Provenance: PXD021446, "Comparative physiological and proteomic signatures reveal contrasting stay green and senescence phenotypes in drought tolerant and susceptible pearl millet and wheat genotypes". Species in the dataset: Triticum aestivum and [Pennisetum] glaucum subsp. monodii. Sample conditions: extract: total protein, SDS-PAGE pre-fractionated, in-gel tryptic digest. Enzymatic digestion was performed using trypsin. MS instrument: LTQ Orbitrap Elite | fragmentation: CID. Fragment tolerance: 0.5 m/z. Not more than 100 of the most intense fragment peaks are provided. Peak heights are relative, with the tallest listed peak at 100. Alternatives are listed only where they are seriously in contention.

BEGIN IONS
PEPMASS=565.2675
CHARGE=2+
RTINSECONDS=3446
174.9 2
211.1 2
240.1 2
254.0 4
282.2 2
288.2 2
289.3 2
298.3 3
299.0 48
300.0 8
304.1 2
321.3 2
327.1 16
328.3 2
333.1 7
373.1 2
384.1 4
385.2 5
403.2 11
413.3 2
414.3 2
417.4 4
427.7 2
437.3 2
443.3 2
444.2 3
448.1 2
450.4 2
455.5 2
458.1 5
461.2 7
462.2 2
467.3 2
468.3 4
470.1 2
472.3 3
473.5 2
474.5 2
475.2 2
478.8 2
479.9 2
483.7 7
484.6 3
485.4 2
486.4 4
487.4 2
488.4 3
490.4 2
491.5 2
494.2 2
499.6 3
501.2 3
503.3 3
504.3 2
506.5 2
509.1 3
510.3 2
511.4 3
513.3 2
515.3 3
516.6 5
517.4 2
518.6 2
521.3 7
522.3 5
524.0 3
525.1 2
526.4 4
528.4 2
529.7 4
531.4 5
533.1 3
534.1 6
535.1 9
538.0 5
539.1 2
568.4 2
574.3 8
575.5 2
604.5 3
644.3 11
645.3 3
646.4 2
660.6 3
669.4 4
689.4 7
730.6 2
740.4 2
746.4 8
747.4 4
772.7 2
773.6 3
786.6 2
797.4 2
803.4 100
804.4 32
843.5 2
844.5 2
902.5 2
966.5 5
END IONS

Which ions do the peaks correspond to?
333.1 (y3 +SAR) | 461.2 (y4 +Q) | 574.3 (y5 +L) | 746.4 (y7 +GD) | 803.4 (y8 +G) | 966.5 (y9 +Y) | 327.1 (b2 +YY) | 384.1 (b3 +G) | 797.4 (b7) | 444.2 (y4-NH3) | 299.0 (a2) | 462.2 (y4 M+1) | 575.5 (y5 M+1) | 747.4 (y7 M+1) | 804.4 (y8 M+1)

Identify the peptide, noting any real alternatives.
YYGGDLQSAR, 0.99

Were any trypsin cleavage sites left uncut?
None were missed.

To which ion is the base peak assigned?
m/z 803.4 = y8; the last 8 residues (GGDLQSAR), charge 1+.

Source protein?
RING-type domain-containing protein (LOC123077186, A0A3B6GR64, Triticum aestivum), residues 293 to 302 (shared; other genes: 3).